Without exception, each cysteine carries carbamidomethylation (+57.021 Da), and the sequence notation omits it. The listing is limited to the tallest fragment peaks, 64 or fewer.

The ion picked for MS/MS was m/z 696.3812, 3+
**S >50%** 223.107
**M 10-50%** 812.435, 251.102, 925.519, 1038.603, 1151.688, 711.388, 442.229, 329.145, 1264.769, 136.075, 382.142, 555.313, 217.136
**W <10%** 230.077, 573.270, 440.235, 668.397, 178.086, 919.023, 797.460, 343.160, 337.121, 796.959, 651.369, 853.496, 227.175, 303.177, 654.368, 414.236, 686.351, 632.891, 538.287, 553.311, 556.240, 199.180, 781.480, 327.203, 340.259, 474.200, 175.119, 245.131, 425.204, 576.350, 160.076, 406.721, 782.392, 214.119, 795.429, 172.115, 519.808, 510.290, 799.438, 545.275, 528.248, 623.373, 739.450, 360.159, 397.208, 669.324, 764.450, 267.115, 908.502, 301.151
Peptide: SYMIDNVILLITGTLHQR (prob. 0.99)
Theoretical neutral mass: 2086.1245 Da; Error: -1.3 ppm; Explained intensity: 83%; From protein: V-type proton ATPase subunit d 1 (ATP6V0D1, P61421); Taxon: Homo sapiens; Measured neutral mass: 2086.122 Da; Order taken from the database: S1-Y2, N6-V7, T14-L15
Annotated peaks:
ion	m/z
immonium Y	136.075
y1+	175.119
IL-CO internal	199.180
NV internal	214.119
MI-CO internal	217.136
a2+	223.107
IL internal	227.175
DN internal	230.077
MI internal	245.131
b2+	251.102
y2+	303.177
NVI internal	327.203
DNV internal	329.145
ILL internal	340.259
IDN internal	343.160
MID internal	360.159
b3+	382.142
y7++	406.721
y3+	440.235
IDNV internal	442.229
MIDN internal	474.200
y9++	519.808
y10++	576.350
y11++	632.891
y5+	654.368
y6+	711.388
y13++	739.450
y14++	796.959
y14++ iso1	797.460
y7+	812.435
y15++	853.496
y8-NH3+	908.502
y16++	919.023
y8+	925.519
y9+	1038.603
y10+	1151.688
y11+	1264.769

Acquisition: The sample derives from Homo sapiens. The fragments were produced by HCD.